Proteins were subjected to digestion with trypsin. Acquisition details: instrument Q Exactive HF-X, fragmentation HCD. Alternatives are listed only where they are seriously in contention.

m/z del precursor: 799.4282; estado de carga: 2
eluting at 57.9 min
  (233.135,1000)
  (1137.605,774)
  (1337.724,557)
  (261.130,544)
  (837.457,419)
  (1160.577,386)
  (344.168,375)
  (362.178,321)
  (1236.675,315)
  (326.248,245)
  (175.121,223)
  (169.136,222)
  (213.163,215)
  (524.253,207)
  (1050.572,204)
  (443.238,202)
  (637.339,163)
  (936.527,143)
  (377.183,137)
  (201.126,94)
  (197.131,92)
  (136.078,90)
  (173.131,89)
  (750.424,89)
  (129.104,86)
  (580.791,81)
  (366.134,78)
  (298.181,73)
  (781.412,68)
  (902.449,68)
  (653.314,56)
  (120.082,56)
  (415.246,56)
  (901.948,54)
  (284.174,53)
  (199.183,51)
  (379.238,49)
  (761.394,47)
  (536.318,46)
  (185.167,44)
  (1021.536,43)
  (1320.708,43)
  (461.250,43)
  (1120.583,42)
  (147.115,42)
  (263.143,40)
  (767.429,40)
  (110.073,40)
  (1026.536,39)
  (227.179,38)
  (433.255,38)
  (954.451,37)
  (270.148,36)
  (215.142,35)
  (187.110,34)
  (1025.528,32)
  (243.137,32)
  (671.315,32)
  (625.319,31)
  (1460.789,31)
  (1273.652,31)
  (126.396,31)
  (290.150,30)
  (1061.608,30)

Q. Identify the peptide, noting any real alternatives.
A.
1. M[+15.9949]ITVSNVSLLFSDR (99%)

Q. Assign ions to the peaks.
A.
y(1): 175.12
y(2): 290.15
y(3): 377.18
y(4): 524.25
y(5): 637.34
y(6): 750.42
y(7): 837.46
y(8): 936.53
y(9): 1050.57
y(10): 1137.61
y(11): 1236.68
y(12): 1337.72
b(2): 261.13
b(3): 362.18
b(4): 461.25
b(7): 761.39
y(10)-NH3: 1120.58
y(12)-NH3: 1320.71
b(2)-CH4SO: 197.13
b(3)-CH4SO: 298.18
b(3)-H2O: 344.17
b(4)-H2O: 443.24
a(2): 233.14
a(4): 433.26
precursor-CH4SO(2+): 767.43
internal-TV-CO: 173.13
internal-VS: 187.11
internal-LL-CO: 199.18
internal-TV: 201.13
internal-IT: 215.14
internal-LL: 227.18
imm(F): 120.08

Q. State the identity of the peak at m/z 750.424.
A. What appears at m/z 750.424 is y(6), namely the last 6 residues (LLFSDR), charge 1+.

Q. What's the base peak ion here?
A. The ion a(2) accounts for m/z 233.135: the first 2 residues (MI), charge 1+, minus CO.

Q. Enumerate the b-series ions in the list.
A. b2, b3, b4 and b7.